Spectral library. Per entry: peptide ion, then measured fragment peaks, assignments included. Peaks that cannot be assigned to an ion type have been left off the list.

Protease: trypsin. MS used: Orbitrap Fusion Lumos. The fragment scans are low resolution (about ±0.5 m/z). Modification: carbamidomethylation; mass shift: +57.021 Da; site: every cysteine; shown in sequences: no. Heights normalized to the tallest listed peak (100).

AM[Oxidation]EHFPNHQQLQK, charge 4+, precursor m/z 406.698
• 110.06|60 "immonium H"
• 120.14|100 "immonium F"
• 129.13|96 "y1-H2O"
• 138.08|31 "y2++"
• 147.10|40 "y1"
• 219.09|9 "b2"
• 257.16|16 "y2-H2O"
• 391.55|20 "y6++"
• 485.29|13 "b4"
• 496.81|20 "y8++"
• 570.37|8 "y9++"
• 638.98|7 "y10++"
• 644.34|7 "y5"
• 781.42|10 "y6"
Probability correct: 99%

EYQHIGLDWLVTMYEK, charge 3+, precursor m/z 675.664
• 110.04|17 "immonium H"
• 130.11|38 "y1-NH3"
• 136.09|30 "immonium Y"
• 147.12|17 "y1"
• 159.06|100 "immonium W"
• 258.12|24 "y2-H2O"
• 276.14|29 "y2"
• 293.10|20 "b2"
• 439.22|33 "y3"
• 440.11|7 "y3 isotope"
• 540.22|36 "b4-H2O"
• 558.15|39 "b4"
• 559.16|12 "b4 isotope"
• 570.12|34 "y4"
• 572.22|10 "b9++"
• 643.35|13 "a5"
• 653.23|29 "b5-H2O or y5-H2O"
• 671.30|88 "y5 or b5"
• 710.31|23 "b6-H2O"
• 770.33|73 "y6"
• 883.33|16 "y7"
• 956.42|10 "b8"
Probability correct: 99%

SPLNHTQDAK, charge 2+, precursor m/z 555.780
• 110.09|9 "immonium H"
• 129.11|32 "y1-H2O"
• 147.10|35 "y1"
• 157.06|44 "a2"
• 167.09|7 "b2-H2O"
• 185.05|22 "b2"
• 200.21|6 "y2-H2O"
• 218.11|100 "y2"
• 280.10|13 "b3-H2O"
• 298.17|12 "b3"
• 315.24|7 "y3-H2O"
• 333.23|19 "y3"
• 350.22|8 "y6++"
• 384.32|7 "a4"
• 407.11|13 "y7++"
• 443.15|11 "y4-H2O"
• 447.37|22 "b8++"
• 512.18|26 "y9++"
• 562.26|30 "y5"
• 650.23|6 "b6"
• 699.23|38 "y6"
• 795.47|6 "y7-H2O"
• 796.36|18 "y7-NH3"
• 813.42|36 "y7"
• 893.42|32 "b8"
• 926.35|16 "y8"
Probability correct: 99%

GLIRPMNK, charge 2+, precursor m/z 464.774
• 129.15|83 "y1-H2O"
• 143.11|100 "a2"
• 147.11|29 "y1"
• 171.05|23 "b2"
• 244.08|30 "y2-NH3"
• 261.22|23 "y2"
• 284.23|10 "b3"
• 391.75|7 "b7++"
• 412.35|5 "a4"
• 440.28|39 "b4"
• 489.24|20 "y4"
• 537.31|8 "b5"
• 628.30|14 "y5-NH3"
• 645.24|38 "y5"
• 668.34|55 "b6"
• 758.41|58 "y6"
• 782.35|55 "b7"
• 783.44|36 "b7 isotope"
Probability correct: 99%

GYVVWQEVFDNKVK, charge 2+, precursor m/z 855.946
• 120.13|5 "immonium F"
• 129.11|15 "y1-H2O"
• 136.05|11 "immonium Y"
• 147.11|7 "y1"
• 159.10|19 "immonium W"
• 193.10|47 "a2"
• 204.08|6 "b2-NH3"
• 221.13|87 "b2"
• 246.19|8 "y2"
• 320.14|100 "b3"
• 357.19|8 "y3-NH3"
• 374.25|10 "y3"
• 391.25|8 "a4"
• 419.20|17 "b4"
• 470.19|7 "y4-H2O"
• 488.24|38 "y4"
• 577.34|4 "a5"
• 587.24|6 "b5-H2O"
• 603.32|15 "y5"
• 605.22|13 "b5"
• 646.78|7 "y10++"
• 696.40|4 "y11++"
• 716.24|4 "b6-NH3"
• 750.39|32 "y6"
• 832.46|9 "y7-NH3"
• 849.46|19 "y7"
• 943.38|4 "b8-H2O"
• 978.48|13 "y8"
• 1292.59|4 "y10"
Probability correct: 99%

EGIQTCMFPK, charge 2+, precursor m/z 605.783
• 120.06|6 "immonium F"
• 129.13|13 "y1-H2O"
• 147.10|21 "y1"
• 159.10|4 "a2"
• 169.09|14 "b2-H2O"
• 187.07|26 "b2"
• 226.16|13 "y2-H2O"
• 244.19|100 "y2"
• 282.10|14 "b3-H2O"
• 373.13|18 "y3-H2O"
• 391.23|32 "y3"
• 410.20|8 "b4-H2O"
• 447.27|21 "y7-H2O++"
• 511.25|8 "b5-H2O"
• 522.23|11 "y4"
• 596.76|5 "parent-H2O++"
• 682.26|30 "y5"
• 783.28|58 "y6"
• 784.30|4 "y6 isotope"
• 893.30|9 "y7-H2O"
• 894.33|25 "y7-NH3"
• 911.37|29 "y7"
Probability correct: 99%